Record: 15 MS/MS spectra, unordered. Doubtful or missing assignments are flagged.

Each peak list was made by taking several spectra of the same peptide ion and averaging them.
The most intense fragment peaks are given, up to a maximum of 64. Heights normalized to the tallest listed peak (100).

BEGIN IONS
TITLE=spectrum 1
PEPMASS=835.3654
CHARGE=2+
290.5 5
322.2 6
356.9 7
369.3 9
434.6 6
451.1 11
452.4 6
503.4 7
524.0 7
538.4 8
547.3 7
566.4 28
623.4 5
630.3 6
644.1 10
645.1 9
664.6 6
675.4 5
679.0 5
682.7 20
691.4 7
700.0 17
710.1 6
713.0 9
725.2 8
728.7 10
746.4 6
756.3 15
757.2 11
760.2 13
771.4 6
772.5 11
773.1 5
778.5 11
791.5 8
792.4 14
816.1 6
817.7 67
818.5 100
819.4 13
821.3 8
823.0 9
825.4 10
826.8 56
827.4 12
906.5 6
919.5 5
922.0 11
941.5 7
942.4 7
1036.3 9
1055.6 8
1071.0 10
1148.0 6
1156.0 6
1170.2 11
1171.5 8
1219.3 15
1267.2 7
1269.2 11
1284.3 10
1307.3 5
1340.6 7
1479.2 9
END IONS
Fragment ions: 451.1 -> y3, 566.4 -> y4, 713.0 -> y5, 1170.2 -> y9, 1284.3 -> y10, 700.0 -> y11++, 756.3 -> y12++, 1219.3 -> b11, 1267.2 -> y10-NH3, 825.4 -> b8-H2O
Peptide call: GTINNDNNNM(+15.99)DYLR
Confidence: 0.99
Matched intensity: 17%; Cleavages seen: 7 of 13

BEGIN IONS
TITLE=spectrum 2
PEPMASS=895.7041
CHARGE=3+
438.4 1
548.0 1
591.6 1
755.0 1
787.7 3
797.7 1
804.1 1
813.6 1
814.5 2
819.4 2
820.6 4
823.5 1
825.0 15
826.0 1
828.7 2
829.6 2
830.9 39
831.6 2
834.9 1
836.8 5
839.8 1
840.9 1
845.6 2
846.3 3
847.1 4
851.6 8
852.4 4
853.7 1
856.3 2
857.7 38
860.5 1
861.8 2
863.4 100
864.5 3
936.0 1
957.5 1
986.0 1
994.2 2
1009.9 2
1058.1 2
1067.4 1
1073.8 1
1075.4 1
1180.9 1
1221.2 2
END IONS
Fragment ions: 847.1 -> b20+++, 1221.2 -> b20-H3PO4++, 863.4 -> parent-H3PO4+++
Peptide call: LNTNKNES(+79.97)NQNS(+79.97)SHENIYYQK
Confidence: 0.40
Other possibilities: LNTNKNES(+79.97)NQNSS(+79.97)HENIYYQK (prob. 0.30); LNTNKNESNQNS(+79.97)S(+79.97)HENIYYQK (prob. 0.10); LNT(+79.97)NKNESNQNS(+79.97)SHENIYYQK (prob. 0.05)

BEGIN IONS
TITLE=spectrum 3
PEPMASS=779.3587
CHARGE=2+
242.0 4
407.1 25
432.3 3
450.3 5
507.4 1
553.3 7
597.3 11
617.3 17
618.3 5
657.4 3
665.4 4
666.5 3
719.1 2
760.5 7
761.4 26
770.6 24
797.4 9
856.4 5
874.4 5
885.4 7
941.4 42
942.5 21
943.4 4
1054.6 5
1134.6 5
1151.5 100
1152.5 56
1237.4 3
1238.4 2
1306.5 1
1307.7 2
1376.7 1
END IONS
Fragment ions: 450.3 -> y4, 597.3 -> y5, 797.4 -> y7, 941.4 -> y9, 1054.6 -> y10, 1151.5 -> y11, 407.1 -> b4, 617.3 -> b6, 761.4 -> b8, 874.4 -> b9, 1237.4 -> b12, 432.3 -> y4-H2O, 1134.6 -> y11-NH3, 242.0 -> b3-H2O, 856.4 -> b9-H2O, 1306.5 -> b13-H2O, 770.6 -> parent-H2O++, 618.3 -> b6 isotope, 942.5 -> y9 isotope, 1152.5 -> y11 isotope, 1238.4 -> b12 isotope
Peptide call: DSGM(+15.99)PLGSLSFESSK
Confidence: 0.99
Matched intensity: 90%; Cleavages seen: 8 of 14

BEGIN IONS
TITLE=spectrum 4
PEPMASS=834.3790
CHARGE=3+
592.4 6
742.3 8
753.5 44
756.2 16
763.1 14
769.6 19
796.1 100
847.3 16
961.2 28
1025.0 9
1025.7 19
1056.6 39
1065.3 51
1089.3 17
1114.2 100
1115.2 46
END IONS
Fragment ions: 1056.6 -> b17++, 1114.2 -> b18++, 847.3 -> y14-H3PO4++, 961.2 -> y16-H3PO4++, 1025.0 -> y17-H3PO4++, 1089.3 -> y18-H3PO4++, 1065.3 -> b18-H3PO4++
Peptide call: LLQQIDSDERNEEMKS(+79.97)DDKK
Confidence: 0.50
Other possibilities: LLQQIDS(+79.97)DERNEEMKSDDKK (prob. 0.40)

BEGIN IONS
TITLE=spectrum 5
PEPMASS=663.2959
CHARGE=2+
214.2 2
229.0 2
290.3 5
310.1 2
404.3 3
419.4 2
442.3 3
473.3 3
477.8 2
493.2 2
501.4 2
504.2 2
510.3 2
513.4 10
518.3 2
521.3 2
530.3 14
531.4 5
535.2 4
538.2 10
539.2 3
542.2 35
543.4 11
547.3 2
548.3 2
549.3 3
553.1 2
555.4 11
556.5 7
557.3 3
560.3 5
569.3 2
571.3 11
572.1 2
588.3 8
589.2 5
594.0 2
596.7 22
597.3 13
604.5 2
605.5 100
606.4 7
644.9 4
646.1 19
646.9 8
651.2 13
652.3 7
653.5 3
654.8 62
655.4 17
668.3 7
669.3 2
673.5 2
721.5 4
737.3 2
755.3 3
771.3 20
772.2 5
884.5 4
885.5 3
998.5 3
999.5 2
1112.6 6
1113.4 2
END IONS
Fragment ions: 290.3 -> y2, 404.3 -> y3, 571.3 -> y4, 771.3 -> y6, 884.5 -> y7, 998.5 -> y8, 1112.6 -> y9, 214.2 -> b2, 442.3 -> b4, 555.4 -> b5, 668.3 -> b6, 473.3 -> y4-H3PO4, 560.3 -> y5-H3PO4, 673.5 -> y6-H3PO4, 669.3 -> b6 isotope, 772.2 -> y6 isotope, 999.5 -> y8 isotope, 1113.4 -> y9 isotope
Peptide call: VNNNLISS(+79.97)NDR
Confidence: 0.98
Matched intensity: 18%; Cleavages seen: 8 of 10

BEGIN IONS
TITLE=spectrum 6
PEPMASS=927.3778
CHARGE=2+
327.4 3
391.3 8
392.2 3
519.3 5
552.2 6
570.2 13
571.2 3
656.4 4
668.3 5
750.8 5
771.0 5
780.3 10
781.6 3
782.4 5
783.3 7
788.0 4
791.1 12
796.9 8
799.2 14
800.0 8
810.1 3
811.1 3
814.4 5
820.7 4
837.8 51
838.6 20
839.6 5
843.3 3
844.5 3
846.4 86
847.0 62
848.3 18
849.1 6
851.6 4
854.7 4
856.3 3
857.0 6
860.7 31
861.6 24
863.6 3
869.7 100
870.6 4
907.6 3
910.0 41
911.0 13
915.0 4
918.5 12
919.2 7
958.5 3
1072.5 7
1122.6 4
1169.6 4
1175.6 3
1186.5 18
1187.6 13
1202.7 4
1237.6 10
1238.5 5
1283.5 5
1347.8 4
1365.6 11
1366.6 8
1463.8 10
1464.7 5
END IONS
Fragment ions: 391.3 -> y3, 519.3 -> y4, 656.4 -> y5, 958.5 -> y8, 1072.5 -> y9, 1186.5 -> y10, 668.3 -> b7, 782.4 -> b8, 1463.8 -> b14, 1169.6 -> y10-NH3, 771.0 -> y14-H3PO4++, 570.2 -> b7-H3PO4, 1237.6 -> b13-H3PO4, 1365.6 -> b14-H3PO4, 918.5 -> parent-H2O++, 392.2 -> y3 isotope, 571.2 -> b7-H3PO4 isotope, 1187.6 -> y10 isotope, 1238.5 -> b13-H3PO4 isotope, 1366.6 -> b14-H3PO4 isotope, 1464.7 -> b14 isotope
Peptide call: TGGGS(+79.97)LDNNNTSHQPM(+15.99)K
Confidence: 0.98
Matched intensity: 21%; Cleavages seen: 6 of 16

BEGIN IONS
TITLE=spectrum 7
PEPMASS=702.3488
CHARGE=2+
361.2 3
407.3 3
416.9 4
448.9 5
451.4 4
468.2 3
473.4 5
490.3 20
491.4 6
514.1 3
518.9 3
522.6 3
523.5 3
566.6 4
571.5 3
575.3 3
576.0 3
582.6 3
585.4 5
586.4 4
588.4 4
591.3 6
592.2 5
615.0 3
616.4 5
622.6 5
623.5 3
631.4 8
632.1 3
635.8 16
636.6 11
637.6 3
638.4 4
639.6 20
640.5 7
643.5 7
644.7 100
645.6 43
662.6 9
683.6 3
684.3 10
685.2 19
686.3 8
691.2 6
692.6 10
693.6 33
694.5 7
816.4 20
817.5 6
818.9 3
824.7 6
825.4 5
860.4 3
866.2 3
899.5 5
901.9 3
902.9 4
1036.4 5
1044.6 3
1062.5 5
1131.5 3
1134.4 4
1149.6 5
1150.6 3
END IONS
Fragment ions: 361.2 -> y3, 407.3 -> b3, 899.5 -> y8-H3PO4, 1149.6 -> y10-H3PO4, 490.3 -> b4-H3PO4, 684.3 -> b5-H2O, 685.2 -> b5-NH3, 1044.6 -> b9-H3PO4, 1131.5 -> b10-H3PO4, 816.4 -> y7 or b6, 693.6 -> parent-H2O++, 491.4 -> b4-H3PO4 isotope, 686.3 -> b5-NH3 isotope, 1150.6 -> y10-H3PO4 isotope
Peptide call: RLHT(+79.97)NNNIVSR
Confidence: 0.99
Matched intensity: 26%; Cleavages seen: 2 of 10

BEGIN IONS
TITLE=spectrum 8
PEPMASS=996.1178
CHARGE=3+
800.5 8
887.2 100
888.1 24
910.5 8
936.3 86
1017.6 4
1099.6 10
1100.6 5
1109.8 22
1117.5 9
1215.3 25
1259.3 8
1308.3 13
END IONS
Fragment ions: 936.3 -> y17++, 1215.3 -> y22++, 1308.3 -> y24++, 910.5 -> y25+++, 1017.6 -> b9, 1109.8 -> y21-H3PO4++, 1259.3 -> y24-H3PO4++, 1099.6 -> b10-NH3, 887.2 -> y16++ or y17-H3PO4++, 1100.6 -> b10-NH3 isotope
Peptide call: EELGELFAQVPSMGEEGGDADLS(+79.97)IEKR
Confidence: 0.40
Other possibilities: EELGELFAQVPS(+79.97)MGEEGGDADLSIEKR (prob. 0.20); something unlisted (prob. 0.40)

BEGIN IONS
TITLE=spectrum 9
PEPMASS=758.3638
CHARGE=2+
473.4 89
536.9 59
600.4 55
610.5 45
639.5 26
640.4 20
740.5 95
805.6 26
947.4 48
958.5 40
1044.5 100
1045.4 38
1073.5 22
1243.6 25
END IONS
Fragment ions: 600.4 -> y5, 536.9 -> y9++, 1044.5 -> b10, 639.5 -> y6-H2O, 1243.6 -> b13-H3PO4, 1045.4 -> b10 isotope
Peptide call: LSAGDS(+79.97)TFGKPTVR
Confidence: 0.50
Other possibilities: LS(+79.97)AGDSTFGKPTVR (prob. 0.20); LSAGDST(+79.97)FGKPTVR (prob. 0.15)

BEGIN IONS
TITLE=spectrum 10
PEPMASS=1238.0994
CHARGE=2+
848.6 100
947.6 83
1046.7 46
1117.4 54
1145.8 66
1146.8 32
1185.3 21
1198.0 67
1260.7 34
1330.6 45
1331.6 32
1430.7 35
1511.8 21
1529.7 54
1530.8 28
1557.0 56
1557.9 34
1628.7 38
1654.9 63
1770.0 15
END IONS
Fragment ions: 848.6 -> y8, 947.6 -> y9, 1046.7 -> y10, 1145.8 -> y11, 1260.7 -> y12, 1654.9 -> y15, 1770.0 -> y16, 1330.6 -> b12, 1557.0 -> y15-H3PO4, 1430.7 -> b14-H3PO4, 1511.8 -> b14-NH3, 1146.8 -> y11 isotope, 1331.6 -> b12 isotope, 1557.9 -> y15-H3PO4 isotope
Peptide call: GSNYGNIDARS(+79.97)DVVVGSIFSPIK
Confidence: 0.80
Other possibilities: GS(+79.97)NYGNIDARSDVVVGSIFSPIK (prob. 0.10)

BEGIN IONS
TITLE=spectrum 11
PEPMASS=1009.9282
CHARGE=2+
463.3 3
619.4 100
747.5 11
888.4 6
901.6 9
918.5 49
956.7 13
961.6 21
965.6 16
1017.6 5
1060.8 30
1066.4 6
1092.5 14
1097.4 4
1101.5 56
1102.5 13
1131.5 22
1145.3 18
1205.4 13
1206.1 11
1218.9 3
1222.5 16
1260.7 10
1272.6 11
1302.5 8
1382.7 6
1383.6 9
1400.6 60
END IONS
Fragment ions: 619.4 -> y5, 747.5 -> y6, 918.5 -> y8, 1017.6 -> y9, 1131.5 -> y10, 1260.7 -> y11, 888.4 -> b7, 1101.5 -> b9, 1272.6 -> b11, 1400.6 -> b12, 1302.5 -> b12-H3PO4, 1382.7 -> b12-H2O, 1383.6 -> b12-NH3, 1102.5 -> b9 isotope
Peptide call: (+42.01)-TS(+79.97)ATEFENVGNQPPYSR
Confidence: 0.40
Other possibilities: (+42.01)-TSAT(+79.97)EFENVGNQPPYSR (prob. 0.25); (+42.01)-T(+79.97)SATEFENVGNQPPYSR (prob. 0.25)

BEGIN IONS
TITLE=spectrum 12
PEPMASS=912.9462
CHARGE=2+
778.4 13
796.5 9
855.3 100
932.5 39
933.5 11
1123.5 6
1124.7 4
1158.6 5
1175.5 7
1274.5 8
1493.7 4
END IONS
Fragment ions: 932.5 -> y9, 1175.5 -> y11, 1274.5 -> y12, 778.4 -> b6, 796.5 -> b14++, 1158.6 -> y11-NH3, 1123.5 -> b10-H3PO4, 1493.7 -> b14-H3PO4, 933.5 -> y9 isotope, 1124.7 -> b10-H3PO4 isotope
Peptide call: NRS(+79.97)IVQDTQVGELASK
Confidence: 0.90
Matched intensity: 51%; Cleavages seen: 5 of 15

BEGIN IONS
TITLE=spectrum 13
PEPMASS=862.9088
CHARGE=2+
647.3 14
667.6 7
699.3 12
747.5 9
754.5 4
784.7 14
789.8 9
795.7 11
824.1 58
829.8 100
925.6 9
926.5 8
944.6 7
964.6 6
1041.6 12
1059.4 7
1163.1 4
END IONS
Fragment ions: 647.3 -> y6, 1041.6 -> y9, 699.3 -> y12++, 789.8 -> b14++, 667.6 -> b6-NH3
Peptide call: DVLENLVQS(+79.97)EGKEGK
Confidence: 0.90
Matched intensity: 19%; Cleavages seen: 4 of 14

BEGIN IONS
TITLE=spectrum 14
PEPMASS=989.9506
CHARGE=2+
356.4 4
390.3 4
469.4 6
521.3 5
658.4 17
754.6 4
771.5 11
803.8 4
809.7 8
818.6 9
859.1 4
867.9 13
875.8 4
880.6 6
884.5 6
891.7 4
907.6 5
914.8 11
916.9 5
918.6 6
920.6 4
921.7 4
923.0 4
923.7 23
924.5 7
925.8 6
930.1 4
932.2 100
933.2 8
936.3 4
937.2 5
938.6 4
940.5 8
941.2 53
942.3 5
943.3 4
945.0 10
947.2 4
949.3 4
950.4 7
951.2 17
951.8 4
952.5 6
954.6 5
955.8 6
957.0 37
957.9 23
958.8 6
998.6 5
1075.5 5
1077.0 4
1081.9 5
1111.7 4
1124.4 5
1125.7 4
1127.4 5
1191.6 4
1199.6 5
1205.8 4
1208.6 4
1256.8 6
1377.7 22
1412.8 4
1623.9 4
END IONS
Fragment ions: 390.3 -> y3, 521.3 -> y4, 658.4 -> y5, 771.5 -> y6, 884.5 -> y7, 998.6 -> y8, 1256.8 -> y10, 1623.9 -> y13, 356.4 -> b3, 469.4 -> b4, 1208.6 -> b10, 1412.8 -> y12-H3PO4, 754.6 -> b7-H3PO4, 1191.6 -> b10-NH3, 941.2 -> parent-H3PO4++
Peptide call: NLQLSS(+79.97)EENIIHMNEK
Confidence: 0.70
Other possibilities: NLQLS(+79.97)SEENIIHMNEK (prob. 0.30)

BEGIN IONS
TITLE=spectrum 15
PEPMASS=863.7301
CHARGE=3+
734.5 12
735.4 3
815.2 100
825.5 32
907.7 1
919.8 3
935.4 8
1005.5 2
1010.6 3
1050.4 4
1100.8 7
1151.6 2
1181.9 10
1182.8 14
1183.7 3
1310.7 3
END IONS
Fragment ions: 734.5 -> y7, 1010.6 -> y9, 935.4 -> y17++, 1050.4 -> b8, 1151.6 -> b9, 815.2 -> b21+++, 1100.8 -> y20-H3PO4++, 735.4 -> y7 isotope
Peptide call: KYFS(+79.97)DSEITKENGYLGESNSIK
Confidence: 0.40
Other possibilities: KYFSDS(+79.97)EITKENGYLGESNSIK (prob. 0.25); KY(+79.97)FSDSEITKENGYLGESNSIK (prob. 0.20); something unlisted (prob. 0.15)

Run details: The specimen is from Plasmodium falciparum. Dissociation method: CID. Fragment tolerance: 0.5 m/z.